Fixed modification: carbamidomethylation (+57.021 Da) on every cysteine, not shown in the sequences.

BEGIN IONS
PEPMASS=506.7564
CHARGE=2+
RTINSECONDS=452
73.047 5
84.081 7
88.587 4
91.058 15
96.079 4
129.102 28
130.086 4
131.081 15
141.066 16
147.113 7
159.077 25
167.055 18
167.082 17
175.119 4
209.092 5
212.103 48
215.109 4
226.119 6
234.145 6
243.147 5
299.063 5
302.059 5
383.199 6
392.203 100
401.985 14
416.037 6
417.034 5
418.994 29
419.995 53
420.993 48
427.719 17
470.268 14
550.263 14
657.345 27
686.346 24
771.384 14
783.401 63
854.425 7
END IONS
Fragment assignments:
  147.113 y1+
  234.145 y2+
  470.268 y4+
  686.346 y6+
  783.401 y7+
  392.203 y7++
  854.425 y8+
  427.719 y8++
  159.077 b2+
  129.102 y1-H2O+
  130.086 y1-NH3+
  383.199 y7-H2O++
  141.066 b2-H2O+
  212.103 b3-H2O+
  131.081 a2+
  550.263 internal PSEHV
  84.081 Imm-K-NH3
What it could be:
* ASAPSEHVSK | 99%
Chemical formula: C42H69N13O16; Calculated monoisotopic mass: 1011.4985 Da; Mass error: -0.3 ppm; Explained intensity: 58%; Bond coverage: 6 of 9; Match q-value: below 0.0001; Order taken from the database: A1-S2, S5-E6, H7-V8

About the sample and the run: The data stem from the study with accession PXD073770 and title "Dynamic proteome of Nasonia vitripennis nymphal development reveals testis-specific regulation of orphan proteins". Species: Nasonia vitripennis. Proteins were cut into peptides with trypsin. Source instrument: Q Exactive HF.